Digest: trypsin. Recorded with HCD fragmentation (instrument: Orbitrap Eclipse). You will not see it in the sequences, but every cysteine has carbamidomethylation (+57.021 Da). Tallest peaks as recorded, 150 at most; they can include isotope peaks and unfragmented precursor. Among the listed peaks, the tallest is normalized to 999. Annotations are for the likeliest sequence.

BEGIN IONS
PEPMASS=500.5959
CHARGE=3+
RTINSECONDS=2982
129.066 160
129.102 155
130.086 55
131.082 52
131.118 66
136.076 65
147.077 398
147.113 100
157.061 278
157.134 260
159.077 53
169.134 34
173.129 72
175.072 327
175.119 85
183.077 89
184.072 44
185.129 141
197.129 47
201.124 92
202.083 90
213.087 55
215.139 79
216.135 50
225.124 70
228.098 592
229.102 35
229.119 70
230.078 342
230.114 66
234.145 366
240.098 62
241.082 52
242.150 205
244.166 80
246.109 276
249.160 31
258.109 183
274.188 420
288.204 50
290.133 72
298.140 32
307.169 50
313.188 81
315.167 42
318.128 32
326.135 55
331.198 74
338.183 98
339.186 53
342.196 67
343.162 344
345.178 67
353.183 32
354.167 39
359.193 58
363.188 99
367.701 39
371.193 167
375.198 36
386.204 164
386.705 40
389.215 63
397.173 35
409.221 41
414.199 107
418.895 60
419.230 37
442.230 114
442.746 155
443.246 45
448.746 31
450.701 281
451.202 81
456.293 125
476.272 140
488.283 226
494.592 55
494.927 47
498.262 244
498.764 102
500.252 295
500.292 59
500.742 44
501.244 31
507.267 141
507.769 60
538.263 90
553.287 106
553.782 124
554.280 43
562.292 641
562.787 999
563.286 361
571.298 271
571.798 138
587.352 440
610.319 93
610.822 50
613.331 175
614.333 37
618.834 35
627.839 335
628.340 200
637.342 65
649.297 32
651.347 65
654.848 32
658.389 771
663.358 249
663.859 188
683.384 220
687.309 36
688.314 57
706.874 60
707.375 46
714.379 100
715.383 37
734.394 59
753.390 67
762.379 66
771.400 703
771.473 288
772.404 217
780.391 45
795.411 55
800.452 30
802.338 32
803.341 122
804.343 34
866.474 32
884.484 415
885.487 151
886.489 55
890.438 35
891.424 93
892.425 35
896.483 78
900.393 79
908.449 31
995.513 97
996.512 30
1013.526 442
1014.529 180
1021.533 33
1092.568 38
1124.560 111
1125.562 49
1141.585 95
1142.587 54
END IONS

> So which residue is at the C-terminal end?
Lysine, K.

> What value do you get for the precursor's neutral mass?
Computed: 1498.766 Da. Method: (m/z − 1.00728) × 3.

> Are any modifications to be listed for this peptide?
No modification to report.

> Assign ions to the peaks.
129.102	y1-18
130.086	y1-17
131.082	internal-SA-28
147.077	a2
147.113	y1
157.061	b2-18
157.134	internal-AL-28
159.077	internal-SA
175.072	b2
185.129	internal-AL
216.135	y2-18
228.098	b3-18
229.102	b3-18 iso1
230.114	internal-QE-28
234.145	y2
240.098	internal-QE-18
242.150	internal-LQ
246.109	b3
258.109	internal-QE
307.169	y5(2+)
313.188	internal-ALQ
331.198	a4
345.178	y3-18
353.183	internal-LQE-18
359.193	b4
363.188	y3
371.193	internal-LQE
386.204	y7(2+)
386.705	y7(2+) iso1
409.221	internal-IGTH
418.895	y11(3+)
419.230	y11(3+) iso1
442.230	internal-ALQE
442.746	y8(2+)
443.246	y8(2+) iso1
476.272	y4
494.592	prec-18(3+)
494.927	prec-18(3+) iso1
498.262	y9-18(2+)
498.764	y9-18(2+) iso1
507.267	y9(2+)
507.769	y9(2+) iso1
562.292	y10-18(2+)
562.787	y10-17(2+)
563.286	y10-17(2+) iso1
571.298	y10(2+)
571.798	y10(2+) iso1
613.331	y5
614.333	y5 iso1
618.834	y11-18(2+)
627.839	y11(2+)
628.340	y11(2+) iso1
654.848	y12-17(2+)
663.358	y12(2+)
663.859	y12(2+) iso1
706.874	y13(2+)
707.375	y13(2+) iso1
714.379	y6
715.383	y6 iso1
753.390	y7-18
771.400	y7
772.404	y7 iso1
866.474	y8-18
884.484	y8
885.487	y8 iso1
886.489	y8 iso2
995.513	y9-18
996.512	y9-18 iso1
1013.526	y9
1014.529	y9 iso1
1124.560	y10-17
1125.562	y10-17 iso1
1141.585	y10
1142.587	y10 iso1

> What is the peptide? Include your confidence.
* SSALQEIGTHLESK [99%]